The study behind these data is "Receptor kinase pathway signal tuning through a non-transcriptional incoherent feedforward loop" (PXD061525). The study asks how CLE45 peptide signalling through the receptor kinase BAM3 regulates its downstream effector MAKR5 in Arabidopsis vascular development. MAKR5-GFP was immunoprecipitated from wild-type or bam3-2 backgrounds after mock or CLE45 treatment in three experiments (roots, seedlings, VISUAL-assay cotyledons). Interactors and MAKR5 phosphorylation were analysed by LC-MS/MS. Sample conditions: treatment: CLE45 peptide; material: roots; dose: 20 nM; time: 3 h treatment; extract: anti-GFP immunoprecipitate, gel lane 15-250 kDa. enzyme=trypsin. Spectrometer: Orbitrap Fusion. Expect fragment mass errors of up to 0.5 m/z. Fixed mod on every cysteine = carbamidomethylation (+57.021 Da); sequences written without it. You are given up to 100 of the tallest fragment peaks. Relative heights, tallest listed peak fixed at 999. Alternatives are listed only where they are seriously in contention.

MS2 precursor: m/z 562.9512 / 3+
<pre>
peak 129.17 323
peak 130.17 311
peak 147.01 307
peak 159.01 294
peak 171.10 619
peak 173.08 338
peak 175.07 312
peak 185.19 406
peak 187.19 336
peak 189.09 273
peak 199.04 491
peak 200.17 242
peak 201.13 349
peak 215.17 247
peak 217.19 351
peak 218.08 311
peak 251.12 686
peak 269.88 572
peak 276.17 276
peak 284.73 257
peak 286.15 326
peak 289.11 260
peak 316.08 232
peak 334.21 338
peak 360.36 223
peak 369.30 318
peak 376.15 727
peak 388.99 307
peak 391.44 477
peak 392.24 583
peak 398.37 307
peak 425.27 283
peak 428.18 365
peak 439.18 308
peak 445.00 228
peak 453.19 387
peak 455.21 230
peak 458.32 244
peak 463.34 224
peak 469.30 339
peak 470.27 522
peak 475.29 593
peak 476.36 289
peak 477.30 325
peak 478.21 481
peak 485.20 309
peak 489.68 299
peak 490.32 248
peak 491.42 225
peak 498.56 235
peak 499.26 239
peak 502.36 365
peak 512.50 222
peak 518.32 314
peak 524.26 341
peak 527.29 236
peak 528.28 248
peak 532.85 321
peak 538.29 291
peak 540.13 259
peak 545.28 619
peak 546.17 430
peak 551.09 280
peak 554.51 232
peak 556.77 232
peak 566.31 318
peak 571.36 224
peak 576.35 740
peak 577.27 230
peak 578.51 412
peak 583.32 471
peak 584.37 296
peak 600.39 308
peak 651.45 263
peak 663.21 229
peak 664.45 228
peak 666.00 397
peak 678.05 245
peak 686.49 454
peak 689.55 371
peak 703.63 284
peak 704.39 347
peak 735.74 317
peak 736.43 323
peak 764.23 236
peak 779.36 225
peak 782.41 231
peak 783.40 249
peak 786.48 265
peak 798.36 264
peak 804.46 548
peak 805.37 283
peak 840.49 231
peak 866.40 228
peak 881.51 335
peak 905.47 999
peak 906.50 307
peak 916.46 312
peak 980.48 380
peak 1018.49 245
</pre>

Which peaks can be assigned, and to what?
147.01 -> y1+; 289.11 -> y3+; 376.15 -> y4+; 475.29 -> y5+; 576.35 -> y6+; 689.55 -> y7+; 804.46 -> y8+; 905.47 -> y9+; 453.19 -> y9++; 1018.49 -> y10+; 578.51 -> y11++; 779.36 -> y15++; 217.19 -> b2+; 782.41 -> b7+; 786.48 -> y8-H2O+; 189.09 -> a2+; 286.15 -> a3+; 735.74 -> y14++ or b14++; 577.27 -> y6+ 13C; 805.37 -> y8+ 13C; 906.50 -> y9+ 13C

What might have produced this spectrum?
ESPAM(+15.99)HITDLTVSAAK (99%)

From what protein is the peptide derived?
Ribonuclease TUDOR 1 (TSN1, Q8VZG7), residues 559 to 574; the same sequence is also encoded elsewhere (other genes: 1).

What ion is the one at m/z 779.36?
At m/z 779.36: y15++, corresponding to the last 15 residues (SPAMHITDLTVSAAK), charge 2+.

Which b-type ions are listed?
b2 and b7.

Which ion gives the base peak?
The peak at m/z 905.47 is y9+: the last 9 residues (TDLTVSAAK), charge 1+.